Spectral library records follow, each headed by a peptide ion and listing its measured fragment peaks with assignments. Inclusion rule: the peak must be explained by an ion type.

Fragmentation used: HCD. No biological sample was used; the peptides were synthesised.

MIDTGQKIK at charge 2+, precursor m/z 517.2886
129.1023,"129" y1-H2O
130.0863,"34" y1-NH3
147.1129,"52" y1
186.0873,"24" int(GQ)
217.1367,"1000" a2
229.1182,"26" int(ID)
245.1317,"81" b2
260.1967,"31" y2
287.1348,"34" int(TGQ)
314.1821,"26" int(GQK)
337.7134,"22" y6 2+
360.1587,"37" b3
388.2919,"80" y3
395.2266,"20" y7 2+
402.1617,"101" int(DTGQ)
415.2292,"27" int(TGQK)
427.2657,"28" int(GQKI)
451.7693,"25" y8 2+
573.3716,"88" y5
674.4189,"188" y6
771.4344,"54" y7-H2O
772.4254,"41" y7-NH3
789.4464,"427" y7
902.5296,"95" y8
Certainty: 0.99